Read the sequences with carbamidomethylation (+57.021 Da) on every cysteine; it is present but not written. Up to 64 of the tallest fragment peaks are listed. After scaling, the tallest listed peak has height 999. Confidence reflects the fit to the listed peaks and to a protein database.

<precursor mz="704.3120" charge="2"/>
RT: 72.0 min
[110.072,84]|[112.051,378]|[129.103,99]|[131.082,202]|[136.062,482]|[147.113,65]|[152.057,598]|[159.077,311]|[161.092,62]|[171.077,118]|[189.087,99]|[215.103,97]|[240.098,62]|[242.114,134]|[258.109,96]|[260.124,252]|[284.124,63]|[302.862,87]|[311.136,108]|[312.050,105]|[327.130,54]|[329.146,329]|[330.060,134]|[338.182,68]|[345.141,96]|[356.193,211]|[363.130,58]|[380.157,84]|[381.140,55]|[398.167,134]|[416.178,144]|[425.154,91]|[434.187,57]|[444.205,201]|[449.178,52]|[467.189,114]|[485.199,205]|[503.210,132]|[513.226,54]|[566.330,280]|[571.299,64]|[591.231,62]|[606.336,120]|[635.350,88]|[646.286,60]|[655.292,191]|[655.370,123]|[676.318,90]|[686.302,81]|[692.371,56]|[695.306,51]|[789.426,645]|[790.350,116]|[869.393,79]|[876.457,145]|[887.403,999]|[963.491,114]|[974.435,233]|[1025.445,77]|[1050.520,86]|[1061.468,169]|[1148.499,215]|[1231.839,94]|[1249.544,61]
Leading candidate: SATSSSPGS(ph)PLHSL
How sure: tentative, 50%
Other contenders: SATSSSPGS(ph)PIHSL (tentative, 50%)
These differ only by I and L, which have the same mass.
Matched peaks (top candidate): 110.07 imm H, 131.08 a2, 159.08 b2, 161.09 TS-CO internal, 171.08 TS-H2O internal, 189.09 TS internal, 242.11 b3-H2O, 260.12 b3, 329.15 b4-H2O, 338.18 y3-H2O, 356.19 y3, 416.18 b5-H2O, 434.19 b5, 444.21 y8^2, 503.21 b6-H2O, 566.33 y5, 635.35 y6-H3PO4, 692.37 y7-H3PO4, 695.31 p-H2O^2, 789.43 y8-H3PO4, 790.35 y7, 869.39 y8-H2O, 876.46 y9-H3PO4, 887.40 y8, 963.49 y10-H3PO4, 974.44 y9, 1050.52 y11-H3PO4, 1061.47 y10, 1148.50 y11, 1249.54 y12

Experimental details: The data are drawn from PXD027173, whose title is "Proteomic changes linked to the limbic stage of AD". In terms of species, the sample is from Homo sapiens. Recorded for this sample: material: brain tissue, entorhinal cortex; clinical group: Alzheimer's disease (Braak stage III-IV); extract: Fe(III)-IMAC phosphopeptide enrichment. Proteins were proteolysed with trypsin. The spectra come from Q Exactive HF, and fragmentation was by HCD.